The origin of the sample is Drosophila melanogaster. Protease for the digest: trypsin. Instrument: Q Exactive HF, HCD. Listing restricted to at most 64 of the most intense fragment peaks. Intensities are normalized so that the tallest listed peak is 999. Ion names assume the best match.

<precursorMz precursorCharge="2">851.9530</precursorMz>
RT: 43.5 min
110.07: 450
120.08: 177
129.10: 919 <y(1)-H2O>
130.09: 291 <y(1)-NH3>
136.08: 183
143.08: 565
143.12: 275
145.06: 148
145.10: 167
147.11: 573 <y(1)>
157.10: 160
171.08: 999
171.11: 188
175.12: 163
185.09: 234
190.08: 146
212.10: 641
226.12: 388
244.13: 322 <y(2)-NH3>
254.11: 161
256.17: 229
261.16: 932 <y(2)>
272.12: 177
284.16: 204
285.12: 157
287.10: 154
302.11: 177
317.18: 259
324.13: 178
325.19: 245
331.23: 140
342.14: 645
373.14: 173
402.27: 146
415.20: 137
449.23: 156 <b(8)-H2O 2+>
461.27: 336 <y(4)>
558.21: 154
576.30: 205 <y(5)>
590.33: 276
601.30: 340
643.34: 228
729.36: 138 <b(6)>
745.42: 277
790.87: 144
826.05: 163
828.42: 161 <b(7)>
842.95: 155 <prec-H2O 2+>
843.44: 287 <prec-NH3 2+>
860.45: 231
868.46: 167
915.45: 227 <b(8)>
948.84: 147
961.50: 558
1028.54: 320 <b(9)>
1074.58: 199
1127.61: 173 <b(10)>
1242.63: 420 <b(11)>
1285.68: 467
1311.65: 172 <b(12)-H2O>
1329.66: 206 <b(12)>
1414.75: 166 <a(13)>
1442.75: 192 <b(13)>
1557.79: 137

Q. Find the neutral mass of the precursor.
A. It is 1701.891 Da, since (m/z − 1.00728) × 2 gives that value.

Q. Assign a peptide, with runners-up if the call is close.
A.
#1 ERESLNVSIVDSINK (prob. 0.98)

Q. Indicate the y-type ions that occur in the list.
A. y1, y2, y4 and y5.

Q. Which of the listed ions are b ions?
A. b6, b7, b8, b9, b10, b11, b12 and b13.

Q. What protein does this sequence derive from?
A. SD03319p (Stoml2, Q8T3K9), residues 157 to 171.